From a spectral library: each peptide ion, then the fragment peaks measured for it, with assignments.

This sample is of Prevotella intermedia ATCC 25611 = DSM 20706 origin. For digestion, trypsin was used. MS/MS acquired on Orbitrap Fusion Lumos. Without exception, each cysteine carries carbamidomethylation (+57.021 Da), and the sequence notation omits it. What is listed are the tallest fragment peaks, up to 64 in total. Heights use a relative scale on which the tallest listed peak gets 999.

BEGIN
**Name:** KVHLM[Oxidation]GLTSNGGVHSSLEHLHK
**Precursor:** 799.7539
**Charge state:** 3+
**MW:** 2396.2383
| peak | ProductMz | I(rel) | label |
| :-: | :-: | :-: | :-: |
| 1 | 110.071 | 999 | imm(H) |
| 2 | 119.196 | 116 |  |
| 3 | 129.102 | 338 | y1-H2O |
| 4 | 136.076 | 156 |  |
| 5 | 147.112 | 195 | y1 |
| 6 | 156.077 | 163 |  |
| 7 | 157.308 | 112 |  |
| 8 | 157.851 | 120 |  |
| 9 | 162.195 | 109 |  |
| 10 | 178.247 | 373 |  |
| 11 | 182.947 | 130 |  |
| 12 | 191.357 | 127 |  |
| 13 | 221.140 | 142 |  |
| 14 | 223.156 | 218 | int HL-CO |
| 15 | 237.135 | 156 | int VH |
| 16 | 251.150 | 393 | int HL |
| 17 | 253.550 | 129 |  |
| 18 | 266.161 | 440 | y2-H2O |
| 19 | 284.172 | 779 | y2 |
| 20 | 284.187 | 156 |  |
| 21 | 347.220 | 237 | b3-H2O |
| 22 | 364.518 | 133 |  |
| 23 | 365.230 | 178 | b3 |
| 24 | 397.256 | 205 | y3 |
| 25 | 534.314 | 308 | y4 |
| 26 | 535.279 | 152 | y9-H2O(2+) |
| 27 | 544.284 | 302 | y9(2+) |
| 28 | 544.789 | 475 |  |
| 29 | 561.350 | 224 | b5-CH4SO |
| 30 | 568.860 | 122 |  |
| 31 | 569.776 | 222 |  |
| 32 | 667.672 | 169 |  |
| 33 | 676.330 | 145 |  |
| 34 | 718.362 | 258 |  |
| 35 | 724.037 | 485 |  |
| 36 | 741.724 | 172 |  |
| 37 | 751.385 | 230 | y14(2+) |
| 38 | 757.389 | 213 |  |
| 39 | 772.751 | 240 |  |
| 40 | 778.420 | 396 | b7-NH3 |
| 41 | 778.756 | 666 |  |
| 42 | 788.412 | 181 |  |
| 43 | 794.084 | 388 | prec-NH3(3+) |
| 44 | 804.399 | 249 |  |
| 45 | 863.469 | 229 | y7 |
| 46 | 886.959 | 288 | y17(2+) |
| 47 | 928.473 | 169 |  |
| 48 | 928.975 | 373 |  |
| 49 | 932.481 | 347 | b18(2+) |
| 50 | 941.456 | 238 |  |
| 51 | 950.505 | 901 | y8 |
| 52 | 960.974 | 232 |  |
| 53 | 985.021 | 200 | y19-CH4SO(2+) |
| 54 | 987.009 | 293 |  |
| 55 | 1001.001 | 273 | b19(2+) |
| 56 | 1002.005 | 344 |  |
| 57 | 1008.515 | 159 |  |
| 58 | 1017.013 | 250 | y19(2+) |
| 59 | 1057.544 | 387 | b20(2+) |
| 60 | 1087.564 | 510 | y9 |
| 61 | 1147.586 | 216 |  |
| 62 | 1211.616 | 177 | b12 |
| 63 | 1247.689 | 200 |  |
| 64 | 1310.685 | 242 | b13 |
END
Confidence: 99%